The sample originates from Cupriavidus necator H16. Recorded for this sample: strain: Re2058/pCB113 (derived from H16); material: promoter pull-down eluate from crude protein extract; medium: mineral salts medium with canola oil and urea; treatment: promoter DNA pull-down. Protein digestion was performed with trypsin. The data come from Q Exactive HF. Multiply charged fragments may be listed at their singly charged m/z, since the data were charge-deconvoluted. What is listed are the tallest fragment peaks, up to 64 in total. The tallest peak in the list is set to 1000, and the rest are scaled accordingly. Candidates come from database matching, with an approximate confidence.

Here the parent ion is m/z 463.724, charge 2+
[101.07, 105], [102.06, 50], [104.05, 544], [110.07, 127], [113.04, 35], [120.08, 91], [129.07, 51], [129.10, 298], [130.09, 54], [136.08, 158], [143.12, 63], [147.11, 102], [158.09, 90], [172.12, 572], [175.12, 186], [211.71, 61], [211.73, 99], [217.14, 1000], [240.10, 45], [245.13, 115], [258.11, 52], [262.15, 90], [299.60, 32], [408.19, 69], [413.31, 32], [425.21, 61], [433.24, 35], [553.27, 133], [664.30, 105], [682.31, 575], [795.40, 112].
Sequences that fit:
  MIEQYSR 0.99
Elemental formula: C39H63N11O13S; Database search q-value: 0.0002; Order not shown by the fragments: none
Interpreted peaks: 101.07 -> imm. Q, 102.06 -> imm. E, 104.05 -> imm. M, 136.08 -> imm. Y, 158.09 -> y_1-NH3, 175.12 -> y_1, 217.14 -> a_2, 240.10 -> internal-EQ-H2O, 245.13 -> b_2, 258.11 -> internal-EQ, 262.15 -> y_2, 408.19 -> y_3-NH3, 425.21 -> y_3, 553.27 -> y_4, 664.30 -> y_5-H2O, 682.31 -> y_5, 795.40 -> y_6